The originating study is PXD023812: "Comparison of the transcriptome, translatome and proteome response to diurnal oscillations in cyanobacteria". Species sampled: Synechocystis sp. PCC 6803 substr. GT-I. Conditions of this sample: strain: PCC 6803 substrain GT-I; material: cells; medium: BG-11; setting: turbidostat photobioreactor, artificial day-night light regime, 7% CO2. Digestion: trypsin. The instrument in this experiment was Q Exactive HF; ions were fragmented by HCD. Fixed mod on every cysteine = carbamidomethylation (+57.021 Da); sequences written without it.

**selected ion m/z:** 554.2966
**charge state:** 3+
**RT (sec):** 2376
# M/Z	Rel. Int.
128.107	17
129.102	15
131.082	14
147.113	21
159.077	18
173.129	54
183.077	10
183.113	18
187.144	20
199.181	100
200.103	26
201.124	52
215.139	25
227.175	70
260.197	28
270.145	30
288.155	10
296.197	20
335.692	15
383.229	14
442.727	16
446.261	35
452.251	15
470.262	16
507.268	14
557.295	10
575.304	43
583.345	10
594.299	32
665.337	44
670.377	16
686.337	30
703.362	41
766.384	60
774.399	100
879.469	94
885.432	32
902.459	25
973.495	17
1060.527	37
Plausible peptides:
1. VTLSSISAQAQEGELK | 99%
PTMs: none | Formula: C70H121N19O27 | Explained intensity: 64% | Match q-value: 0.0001 | Protein: Translation initiation factor IF-2 (infB, P72689) | Position in protein: 783-798 | Protein's organism: Synechocystis sp. | Measured neutral mass: 1659.868 Da | Order not shown by the fragments: V1-T2, L3-I6, G13-E14
Peak annotations:
* 129.102 = y1-H2O
* 131.082 = SA-CO internal
* 147.113 = y1
* 159.077 = SA internal
* 173.129 = a2
* 183.113 = b2-H2O
* 187.144 = TL-CO internal
* 200.103 = AQ internal
* 201.124 = b2
* 215.139 = TL internal
* 260.197 = y2
* 288.155 = y5^2
* 296.197 = b3-H2O
* 383.229 = b4-H2O
* 442.727 = y8-H2O^2
* 446.261 = y4
* 470.262 = b5-H2O
* 557.295 = y5-H2O
* 575.304 = y5
* 583.345 = b6-H2O
* 665.337 = y13-H2O^2
* 670.377 = b7-H2O
* 686.337 = y6-NH3
* 703.362 = y6
* 774.399 = y7
* 885.432 = y8-NH3
* 902.459 = y8
* 973.495 = y9
* 1060.527 = y10
Further peaks fit a co-eluting peptide: IILTASGGAFR [z=2] - b2 227.175, y5 507.268, y6 594.299, y8 766.384, y9 879.469